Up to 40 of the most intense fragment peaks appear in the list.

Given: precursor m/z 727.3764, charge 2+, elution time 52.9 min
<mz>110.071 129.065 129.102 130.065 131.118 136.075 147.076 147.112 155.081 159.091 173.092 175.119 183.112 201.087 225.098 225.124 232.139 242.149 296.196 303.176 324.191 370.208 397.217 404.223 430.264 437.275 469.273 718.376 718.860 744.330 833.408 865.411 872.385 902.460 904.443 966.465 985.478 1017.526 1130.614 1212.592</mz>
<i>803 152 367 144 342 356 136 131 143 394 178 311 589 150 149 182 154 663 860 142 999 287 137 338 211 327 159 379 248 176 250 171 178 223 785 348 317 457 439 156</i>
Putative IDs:
  LQQVLQMESHIQ, probability 99%
PTMs: none; Elemental formula: C62H104N18O20S; Calculated mass: 1452.7395 Da; Share of listed intensity explained: 31%; Backbone bonds with an ion: 7 of 11; From protein: Importin subunit beta-1 (KPNB1, Q14974); Protein positions: 558-569; Species: Homo sapiens; Observed mass: 1452.738 Da; Termini: one end was not made by the enzyme; Order not fixed by the main ion series: L1-Q2, M7-S9, H10-I11
Ions assigned: 110.071: imm(H), 242.149: b(2), 718.376: precursor-18^2, 985.478: y(8), 370.208: b(3), 718.860: precursor-17^2, 225.124: b(2)-17, 872.385: y(7), 744.330: y(6), 469.273: b(4), 1212.592: y(10), 129.065: y(1)-18, 397.217: y(3), 147.076: y(1)

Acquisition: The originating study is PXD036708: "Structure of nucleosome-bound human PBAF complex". Species of origin: Homo sapiens. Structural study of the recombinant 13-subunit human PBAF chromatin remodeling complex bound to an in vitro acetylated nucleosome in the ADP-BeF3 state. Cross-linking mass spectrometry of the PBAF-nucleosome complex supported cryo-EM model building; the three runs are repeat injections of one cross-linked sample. Experimental condition: strain: Expi293F; material: purified recombinant PBAF complex bound to acetylated nucleosome; treatment: DSS cross-linking with ADP-BeF3. Digest: trypsin. Acquisition details: instrument Q Exactive, fragmentation HCD.